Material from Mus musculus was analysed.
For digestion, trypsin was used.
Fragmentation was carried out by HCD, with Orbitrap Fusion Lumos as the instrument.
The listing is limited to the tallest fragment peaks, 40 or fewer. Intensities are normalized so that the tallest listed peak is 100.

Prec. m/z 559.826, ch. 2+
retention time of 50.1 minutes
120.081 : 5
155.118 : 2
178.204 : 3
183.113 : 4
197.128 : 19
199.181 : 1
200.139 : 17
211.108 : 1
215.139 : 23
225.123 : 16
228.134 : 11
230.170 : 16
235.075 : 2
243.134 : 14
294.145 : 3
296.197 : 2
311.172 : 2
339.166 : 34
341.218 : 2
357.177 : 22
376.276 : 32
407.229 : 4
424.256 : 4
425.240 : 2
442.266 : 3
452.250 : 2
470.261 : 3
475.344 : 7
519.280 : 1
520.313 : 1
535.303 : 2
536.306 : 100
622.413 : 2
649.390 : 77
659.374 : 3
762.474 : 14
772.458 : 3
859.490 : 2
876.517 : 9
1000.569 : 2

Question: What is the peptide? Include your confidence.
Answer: ELNIIC[Carbamidomethyl]K[TMT6plex]
Chance of being right: 99%

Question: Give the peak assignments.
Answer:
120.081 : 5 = ?
155.118 : 2 = ?
178.204 : 3 = ?
183.113 : 4 = ?
197.128 : 19 = ?
199.181 : 1 = ?
200.139 : 17 = LN-28 internal
211.108 : 1 = ?
215.139 : 23 = a2
225.123 : 16 = b2-18
228.134 : 11 = LN internal
230.170 : 16 = tag ion
235.075 : 2 = ?
243.134 : 14 = b2
294.145 : 3 = ?
296.197 : 2 = ?
311.172 : 2 = ?
339.166 : 34 = b3-18
341.218 : 2 = LNI internal
357.177 : 22 = b3
376.276 : 32 = y1
407.229 : 4 = ?
424.256 : 4 = ?
425.240 : 2 = ?
442.266 : 3 = a4
452.250 : 2 = b4-18
470.261 : 3 = b4
475.344 : 7 = ?
519.280 : 1 = y2-17
520.313 : 1 = ?
535.303 : 2 = ?
536.306 : 100 = y2
622.413 : 2 = ?
649.390 : 77 = y3
659.374 : 3 = ?
762.474 : 14 = y4
772.458 : 3 = ?
859.490 : 2 = y5-17
876.517 : 9 = y5
1000.569 : 2 = ?

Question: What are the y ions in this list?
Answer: y1, y2, y3, y4 and y5.